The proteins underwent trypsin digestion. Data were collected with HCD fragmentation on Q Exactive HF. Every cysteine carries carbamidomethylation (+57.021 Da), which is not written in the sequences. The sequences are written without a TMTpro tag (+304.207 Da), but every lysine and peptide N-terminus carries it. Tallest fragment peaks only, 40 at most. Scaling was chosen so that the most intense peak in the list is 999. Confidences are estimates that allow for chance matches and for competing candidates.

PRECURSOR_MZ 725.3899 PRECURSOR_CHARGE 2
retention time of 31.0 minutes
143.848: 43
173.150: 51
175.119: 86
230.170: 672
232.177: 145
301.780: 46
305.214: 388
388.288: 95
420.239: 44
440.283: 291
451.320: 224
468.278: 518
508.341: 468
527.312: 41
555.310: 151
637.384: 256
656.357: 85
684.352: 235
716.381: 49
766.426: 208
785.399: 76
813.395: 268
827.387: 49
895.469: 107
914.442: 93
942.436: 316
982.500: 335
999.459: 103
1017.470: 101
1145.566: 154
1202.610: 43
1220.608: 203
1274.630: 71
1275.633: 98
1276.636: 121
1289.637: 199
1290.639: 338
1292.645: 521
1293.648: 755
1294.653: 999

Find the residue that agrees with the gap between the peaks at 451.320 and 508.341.
For a gap of 57.021, the match is glycine (G), with residue mass 57.021.

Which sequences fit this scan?
YSEEEGK [99%]

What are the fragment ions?
451.320 -> y1; 508.341 -> y2; 637.384 -> y3; 766.426 -> y4; 895.469 -> y5; 982.500 -> y6; 468.278 -> b1; 555.310 -> b2; 684.352 -> b3; 813.395 -> b4; 942.436 -> b5; 999.459 -> b6; 440.283 -> a1; 527.312 -> a2; 656.357 -> a3; 785.399 -> a4; 914.442 -> a5; 716.381 -> precursor-H2O++; 305.214 -> intact tag

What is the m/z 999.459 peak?
Ion b6 is the peak at m/z 999.459: the first 6 residues (YSEEEG), charge 1+.